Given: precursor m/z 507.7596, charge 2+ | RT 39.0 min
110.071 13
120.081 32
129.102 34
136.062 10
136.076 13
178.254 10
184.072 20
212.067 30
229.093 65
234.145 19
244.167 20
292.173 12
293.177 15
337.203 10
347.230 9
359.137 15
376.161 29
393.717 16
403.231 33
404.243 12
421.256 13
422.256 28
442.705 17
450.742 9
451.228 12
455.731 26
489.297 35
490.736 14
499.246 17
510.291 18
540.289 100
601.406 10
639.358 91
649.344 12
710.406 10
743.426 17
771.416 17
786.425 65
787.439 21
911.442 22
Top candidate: NNFVHRDL (prob. 99%)
Elemental formula: C44H67N15O13; Calculated mass: 1013.5043 Da; Error: +0.4 ppm; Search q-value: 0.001; Protein match: Tyrosine-protein kinase CSK (CSK, P41240); Neutral mass: 1013.505 Da
Assignments: immonium H 110.071, immonium F 120.081, b2-17 212.067, b2 229.093, b3-17 359.137, b3 376.161, y6^2 393.717, y3 403.231, y7^2 450.742, parent-17^2 499.246, y4 540.289, y5 639.358, y6 786.425

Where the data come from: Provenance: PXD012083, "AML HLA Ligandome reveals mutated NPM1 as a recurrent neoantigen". This sample is of Homo sapiens origin. Conditions of this sample: clinical group: acute myeloid leukemia; extract: HLA-bound peptides (immunoprecipitation). Prep note: protease digestion skipped. Fragmentation: HCD.